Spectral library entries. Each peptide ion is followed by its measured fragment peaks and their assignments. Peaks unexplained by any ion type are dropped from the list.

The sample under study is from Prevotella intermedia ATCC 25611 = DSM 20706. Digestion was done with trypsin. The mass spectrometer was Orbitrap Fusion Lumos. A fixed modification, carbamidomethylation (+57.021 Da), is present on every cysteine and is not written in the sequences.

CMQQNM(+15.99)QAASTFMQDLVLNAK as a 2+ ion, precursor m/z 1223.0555
(129.102 11) (y1-H2O)
(147.113 13) (y1)
(218.150 25) (y2)
(228.134 10) (int. LN)
(229.118 6) (int. DL)
(257.124 17) (int. QQ)
(260.106 7) (int. MQ)
(264.084 26) (a2)
(292.078 38) (b2)
(299.172 10) (int. LNA)
(315.166 18) (y3-NH3)
(328.187 7) (int. DLV)
(332.193 63) (y3)
(371.168 8) (int. QQN)
(375.134 11) (int. MQD)
(388.165 6) (int. MQQ)
(390.144 19) (int. QNM(+15.99))
(403.109 8) (b3-NH3)
(420.138 49) (b3)
(428.251 10) (y4-NH3)
(445.277 100) (y4)
(456.246 6) (int. QDLV)
(461.182 8) (int. NM(+15.99)QA)
(488.216 6) (int. MQDL)
(518.204 12) (int. QQNM(+15.99))
(522.202 10) (int. FMQD)
(531.172 10) (b4-NH3)
(544.346 56) (y5)
(548.198 26) (b4)
(645.213 24) (b5-NH3)
(657.430 35) (y6)
(662.239 16) (b5)
(745.280 10) (b6-CH4SO)
(772.457 27) (y7)
(792.250 19) (b6-NH3)
(809.274 18) (b6)
(883.489 13) (y8-NH3)
(900.516 33) (y8)
(920.307 9) (b7-NH3)
(937.332 8) (b7)
(944.374 8) (b8-CH4SO)
(991.345 15) (b8-NH3)
(1008.369 10) (b8)
(1031.556 39) (y9)
(1062.383 7) (b9-NH3)
(1079.404 7) (b9)
(1178.623 34) (y10)
(1279.670 29) (y11)
(1349.688 7) (y12-NH3)
(1366.702 62) (y12)
(1420.723 8) (y13-NH3)
(1437.740 67) (y13)
(1508.777 46) (y14)
(1619.807 11) (y15-NH3)
(1636.833 14) (y15)
(1783.878 7) (y16)
(1833.913 11) (y17-CH4SO)
(1897.905 6) (y17)
Confidence in the match: 99%